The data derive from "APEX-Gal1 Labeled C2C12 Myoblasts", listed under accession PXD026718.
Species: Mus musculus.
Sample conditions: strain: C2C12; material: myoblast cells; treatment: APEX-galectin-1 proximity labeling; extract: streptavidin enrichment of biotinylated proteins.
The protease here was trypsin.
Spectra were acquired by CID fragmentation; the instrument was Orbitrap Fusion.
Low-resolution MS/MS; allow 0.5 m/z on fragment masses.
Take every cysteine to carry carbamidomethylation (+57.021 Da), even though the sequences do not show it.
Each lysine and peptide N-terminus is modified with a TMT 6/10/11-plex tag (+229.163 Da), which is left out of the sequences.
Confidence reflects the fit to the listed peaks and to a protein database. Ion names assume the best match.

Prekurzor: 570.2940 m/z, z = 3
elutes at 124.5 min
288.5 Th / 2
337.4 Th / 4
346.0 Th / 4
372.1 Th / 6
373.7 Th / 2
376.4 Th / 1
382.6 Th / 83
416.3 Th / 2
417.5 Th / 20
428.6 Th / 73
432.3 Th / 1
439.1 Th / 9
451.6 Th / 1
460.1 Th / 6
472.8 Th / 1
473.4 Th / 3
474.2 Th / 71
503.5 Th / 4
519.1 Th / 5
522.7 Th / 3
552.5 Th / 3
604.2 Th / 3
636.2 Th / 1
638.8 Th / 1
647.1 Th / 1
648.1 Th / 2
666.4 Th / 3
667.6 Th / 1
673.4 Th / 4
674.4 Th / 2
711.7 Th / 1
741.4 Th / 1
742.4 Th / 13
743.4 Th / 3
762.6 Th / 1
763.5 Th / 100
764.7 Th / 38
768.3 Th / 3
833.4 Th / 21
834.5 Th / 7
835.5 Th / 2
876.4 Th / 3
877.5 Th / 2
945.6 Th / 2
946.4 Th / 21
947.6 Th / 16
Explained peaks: 503.5 [y4], 666.4 [y5], 763.5 [y6], 382.6 [y6^2], 876.4 [y7], 439.1 [y7^2], 519.1 [y8^2], 673.4 [b4], 833.4 [b5], 417.5 [b5^2], 946.4 [b6], 474.2 [b6^2], 667.6 [y5 13C], 674.4 [b4 13C], 764.7 [y6 13C], 834.5 [b5 13C], 877.5 [y7 13C], 947.6 [b6 13C]
Candidate peptides: {"GEWACIPYSQLR": "99%"}
Mods: only the fixed ones
Formula: C74[13C]4H118N19[15N]O21S
Calculated monoisotopic mass: 1707.8606 Da
From protein: Fibronectin (Fn1, P11276)
Location: 504-515
Species: Mus musculus
Observed mass: 1707.860 Da
Order not shown by the fragments: G1-A4, S9-R12